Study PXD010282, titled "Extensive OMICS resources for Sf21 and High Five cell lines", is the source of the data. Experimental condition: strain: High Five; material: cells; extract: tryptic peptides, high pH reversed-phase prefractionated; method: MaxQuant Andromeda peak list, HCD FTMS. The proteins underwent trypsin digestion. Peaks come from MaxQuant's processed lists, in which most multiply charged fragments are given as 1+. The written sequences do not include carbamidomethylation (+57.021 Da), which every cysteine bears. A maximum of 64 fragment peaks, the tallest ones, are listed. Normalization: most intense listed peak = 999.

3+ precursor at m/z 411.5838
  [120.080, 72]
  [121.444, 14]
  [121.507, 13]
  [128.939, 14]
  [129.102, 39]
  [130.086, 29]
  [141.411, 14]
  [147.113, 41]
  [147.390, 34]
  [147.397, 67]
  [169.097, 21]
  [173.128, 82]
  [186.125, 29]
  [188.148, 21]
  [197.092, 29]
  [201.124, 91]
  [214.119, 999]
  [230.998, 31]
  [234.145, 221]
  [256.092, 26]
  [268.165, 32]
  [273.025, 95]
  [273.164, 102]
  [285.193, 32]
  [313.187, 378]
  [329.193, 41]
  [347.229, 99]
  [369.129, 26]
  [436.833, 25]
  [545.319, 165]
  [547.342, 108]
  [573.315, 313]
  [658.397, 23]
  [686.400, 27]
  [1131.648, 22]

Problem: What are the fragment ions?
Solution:
* 147.11 = y1
* 234.15 = y2
* 347.23 = y3
* 547.34 = y5
* 329.19 = b3
* 573.32 = b5
* 686.40 = b6
* 129.10 = y1-H2O
* 130.09 = y1-NH3
* 545.32 = a5
* 120.08 = Imm-F

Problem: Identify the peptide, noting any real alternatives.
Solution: ATRPFLSLISK
Reliability: 0.99